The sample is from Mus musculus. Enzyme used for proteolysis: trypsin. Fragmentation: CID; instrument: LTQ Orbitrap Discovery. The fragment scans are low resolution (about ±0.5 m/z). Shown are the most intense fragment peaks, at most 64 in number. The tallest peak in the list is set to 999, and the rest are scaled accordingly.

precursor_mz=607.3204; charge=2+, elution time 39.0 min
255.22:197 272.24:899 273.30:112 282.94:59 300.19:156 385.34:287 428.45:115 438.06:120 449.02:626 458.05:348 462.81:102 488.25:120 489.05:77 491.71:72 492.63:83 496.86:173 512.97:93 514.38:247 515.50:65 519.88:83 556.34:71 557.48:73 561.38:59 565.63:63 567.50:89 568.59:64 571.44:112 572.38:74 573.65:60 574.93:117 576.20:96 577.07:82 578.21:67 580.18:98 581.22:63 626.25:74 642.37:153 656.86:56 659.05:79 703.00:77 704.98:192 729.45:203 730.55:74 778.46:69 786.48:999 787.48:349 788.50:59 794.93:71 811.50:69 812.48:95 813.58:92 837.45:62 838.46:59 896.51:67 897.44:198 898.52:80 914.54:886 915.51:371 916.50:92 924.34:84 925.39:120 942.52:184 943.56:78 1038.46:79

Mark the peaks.
y6+ at 786.48 | y2+ at 272.24 | a7+ at 914.54 | y7+ at 915.51 | y6+ iso1 at 787.48 | y7++ at 458.05 | y2-NH3+ at 255.22 | b7+ at 942.52 | y3+ or b3+ at 428.45 | y7+ iso1 at 916.50 | b7+ iso1 at 943.56 | y4+ at 557.48

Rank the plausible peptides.
  [Carbamidomethyl]-QIETQERPR (85%)